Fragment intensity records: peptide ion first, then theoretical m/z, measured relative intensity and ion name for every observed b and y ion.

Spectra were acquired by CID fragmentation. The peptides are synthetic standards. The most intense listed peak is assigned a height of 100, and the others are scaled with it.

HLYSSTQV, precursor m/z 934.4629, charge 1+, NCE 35
347.193	2	y3
414.214	23	b3
434.225	1	y4
501.246	12	b4
521.257	2	y5
588.278	10	b5
684.320	27	y6
689.325	24	b6
797.404	8	y7
817.384	100	b7

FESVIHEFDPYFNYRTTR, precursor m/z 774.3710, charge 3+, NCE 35
277.118	2	b2
364.150	1	b3
576.303	2	b5
601.280	3	b10^2+
609.307	100	y9^2+
666.820	2	y10^2+
682.812	16	b11^2+
696.379	1	y5
713.362	4	b6
740.354	10	y11^2+
756.346	6	b12^2+
804.876	14	y12^2+
842.404	4	b7
873.405	34	y13^2+
929.947	20	y14^2+
957.490	2	y7
972.949	1	b15^2+
979.481	3	y15^2+
989.473	2	b8
1022.997	12	y16^2+
1073.997	3	b17^2+
1087.519	3	y17^2+
1104.500	28	b9
1217.606	5	y9

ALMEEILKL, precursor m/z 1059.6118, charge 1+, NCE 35
316.169	1	b3
373.281	3	y3
445.212	6	b4
486.365	7	y4
574.254	37	b5
615.408	7	y5
687.338	100	b6
744.450	5	y6
800.422	71	b7
875.491	3	y7
928.517	15	b8

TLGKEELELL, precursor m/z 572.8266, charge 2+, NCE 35
215.139	13	b2
245.186	16	y2
374.229	4	y3
386.216	2	b7^2+
400.255	7	b4
437.250	2	y7^2+
450.737	18	b8^2+
487.313	4	y4
507.279	100	b9^2+
522.303	3	y9^2+
529.298	3	b5
616.355	1	y5
658.341	7	b6
745.398	2	y6
771.425	17	b7
900.467	71	b8
930.514	52	y8
1013.551	22	b9

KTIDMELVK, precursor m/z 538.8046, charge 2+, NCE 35
230.150	3	b2
246.181	4	y2
343.234	2	b3
359.265	10	y3
424.233	1	y7^2+
458.261	18	b4
488.308	3	y4
589.301	2	b5
619.348	38	y5
718.344	8	b6
734.375	23	y6
831.428	11	b7
847.459	52	y7
930.496	34	b8
948.507	100	y8

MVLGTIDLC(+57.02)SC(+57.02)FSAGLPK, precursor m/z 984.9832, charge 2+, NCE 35
344.200	3	b3
357.250	3	y3
401.222	3	b4
414.271	7	y4
483.739	4	y9^2+
485.308	9	y5
502.269	9	b5
563.755	5	y10^2+
572.340	10	y6
615.353	5	b6
620.297	3	y11^2+
677.810	4	y12^2+
719.409	4	y7
730.380	14	b7
734.352	5	y13^2+
784.876	10	y14^2+
813.387	5	y15^2+
843.464	10	b8
869.929	38	y16^2+
879.439	18	y8
919.463	14	y17^2+
966.471	100	y9
1003.495	2	b9
1090.527	4	b10
1126.502	43	y10
1239.586	17	y11
1250.558	4	b11
1354.613	58	y12
1397.626	2	b12
1467.697	13	y13
1484.658	3	b13
1555.695	5	b14
1568.745	3	y14
1612.717	5	b15
1625.766	10	y15
1725.801	23	b16
1738.850	1	y16
1822.854	2	b17

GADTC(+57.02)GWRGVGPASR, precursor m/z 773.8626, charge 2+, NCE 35
430.241	3	y4
487.262	7	y5
493.270	1	y9^2+
521.781	2	y10^2+
530.735	3	b10^2+
562.193	1	b6
586.331	3	y6
601.796	3	y11^2+
607.772	2	b12^2+
643.352	17	y7
652.320	100	y12^2+
709.833	4	y13^2+
745.352	2	y14^2+
748.272	6	b7
904.373	5	b8
961.394	1	b9
1060.463	4	b10
1117.484	2	b11
1285.574	1	b13
1372.606	3	b14

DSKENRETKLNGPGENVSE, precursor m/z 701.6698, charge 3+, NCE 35
235.092	10	y2
430.199	2	b7^2+
448.204	1	y4
460.204	2	b4
544.770	5	b9^2+
572.286	1	y11^2+
574.247	1	b5
577.246	2	y5
601.312	4	b10^2+
634.268	8	y6
658.334	14	b11^2+
687.331	6	y13^2+
730.348	2	b6
731.321	3	y7
735.371	1	b13^2+
763.882	2	b14^2+
788.342	6	y8
822.403	7	y15^2+
828.403	16	b15^2+
859.390	2	b7
885.424	26	b16^2+
886.924	14	y16^2+
902.385	2	y9
934.958	100	b17^2+
950.972	3	y17^2+
960.438	3	b8
978.474	33	b18^2+

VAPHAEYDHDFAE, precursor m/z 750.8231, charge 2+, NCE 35
366.166	2	y3
405.224	2	b4
476.262	5	b5
481.193	2	y4
510.730	1	b9^2+
548.715	2	y9^2+
568.244	19	b10^2+
605.304	7	b6
618.252	16	y5
641.778	30	b11^2+
665.770	100	y11^2+
677.297	84	b12^2+
701.289	11	y12^2+
733.279	33	y6
768.367	4	b7
883.394	5	b8
896.342	6	y7
1020.453	6	b9
1025.385	6	y8
1096.422	9	y9
1135.480	6	b10
1233.481	2	y10
1282.549	4	b11
1330.533	3	y11

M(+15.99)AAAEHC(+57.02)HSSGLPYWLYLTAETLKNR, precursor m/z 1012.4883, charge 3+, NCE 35
417.257	14	y3
462.676	5	b8^2+
490.197	9	b5
506.192	5	b9^2+
523.304	5	y9^2+
530.341	18	y4
549.708	9	b10^2+
578.219	9	b11^2+
604.835	14	y10^2+
627.255	9	b6
631.389	23	y5
634.761	14	b12^2+
661.377	5	y11^2+
683.287	14	b13^2+
754.417	9	y12^2+
760.431	36	y6
764.819	32	b14^2+
787.286	9	b7
831.468	59	y7
835.949	55	y13^2+
857.859	36	b15^2+
884.475	68	y14^2+
914.401	100	b16^2+
924.345	18	b8
932.516	73	y8
941.017	32	y15^2+
969.528	27	y16^2+
995.932	41	b17^2+
1045.600	45	y9
1052.474	32	b18^2+
1056.560	32	y18^2+
1098.409	14	b10
1102.998	23	b19^2+
1125.089	36	y19^2+
1138.517	9	b20^2+
1203.038	9	b21^2+
1205.105	27	y20^2+
1208.663	77	y10
1253.562	18	b22^2+
1268.515	55	b12
1273.634	27	y21^2+
1310.104	23	b23^2+
1321.747	23	y11
1338.155	9	y22^2+
1373.674	18	y23^2+
1374.151	18	b24^2+
1409.193	5	y24^2+
1431.173	18	b25^2+
1444.711	14	y25^2+
1507.827	14	y12
1528.631	5	b14
1767.943	9	y14

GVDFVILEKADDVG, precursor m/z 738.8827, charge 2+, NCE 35
419.193	2	b4
476.199	1	y5
501.287	1	b9^2+
518.261	9	b5
529.790	2	y10^2+
536.805	2	b10^2+
594.319	2	b11^2+
603.324	2	y11^2+
604.294	12	y6
631.345	11	b6
651.832	55	b12^2+
660.838	2	y12^2+
701.367	100	b13^2+
710.372	3	y13^2+
744.429	3	b7
846.420	13	y8
873.472	10	b8
959.504	11	y9
1001.567	4	b9
1058.573	2	y10
1072.604	6	b10
1187.631	7	b11
1302.658	25	b12

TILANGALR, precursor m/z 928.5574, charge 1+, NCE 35
288.203	5	y2
328.223	13	b3
359.240	14	y3
399.260	32	b4
416.262	42	y4
513.303	100	b5
530.305	29	y5
570.325	34	b6
601.342	42	y6
641.362	25	b7
714.426	30	y7
754.446	41	b8
827.510	41	y8